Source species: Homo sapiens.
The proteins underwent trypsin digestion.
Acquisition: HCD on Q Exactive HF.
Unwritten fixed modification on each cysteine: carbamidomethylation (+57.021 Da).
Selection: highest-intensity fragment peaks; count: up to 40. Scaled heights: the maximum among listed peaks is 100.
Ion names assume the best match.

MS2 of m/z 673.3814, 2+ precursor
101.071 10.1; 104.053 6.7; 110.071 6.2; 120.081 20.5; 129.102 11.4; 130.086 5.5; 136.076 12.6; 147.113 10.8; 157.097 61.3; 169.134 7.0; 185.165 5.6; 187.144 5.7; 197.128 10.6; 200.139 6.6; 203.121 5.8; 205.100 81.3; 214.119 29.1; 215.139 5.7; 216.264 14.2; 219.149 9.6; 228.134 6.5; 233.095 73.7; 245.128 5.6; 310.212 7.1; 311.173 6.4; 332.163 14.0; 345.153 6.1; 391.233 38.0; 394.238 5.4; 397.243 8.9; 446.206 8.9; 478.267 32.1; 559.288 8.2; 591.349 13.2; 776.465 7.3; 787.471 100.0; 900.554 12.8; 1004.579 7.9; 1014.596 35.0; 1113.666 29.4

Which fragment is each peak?
147.113 is y1+ +K; 391.233 is y3+ +PF; 478.267 is y4+ +S; 591.349 is y5+ +I; 787.471 is y7+ +PV; 394.238 is y7++; 900.554 is y8+ +L; 1014.596 is y9+ +N; 1113.666 is y10+ +V; 233.095 is b2+ +TM; 332.163 is b3+ +V; 446.206 is b4+ +N; 559.288 is b5+ +L; 129.102 is y1-H2O+; 130.086 is y1-NH3+; 205.100 is a2+; 169.134 is internal-PV-CO; 197.128 is internal-PV; 200.139 is internal-NL-CO; 214.119 is internal-VN; 228.134 is internal-NL; 245.128 is internal-PF; 310.212 is internal-LPV; 397.243 is internal-PVIS; 104.053 is Imm-M; 120.081 is Imm-F

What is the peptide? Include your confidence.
{"TMVNLPVISPFK": 0.99}

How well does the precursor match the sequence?
Theory gives m/z 673.3810; the error is then +0.5 ppm.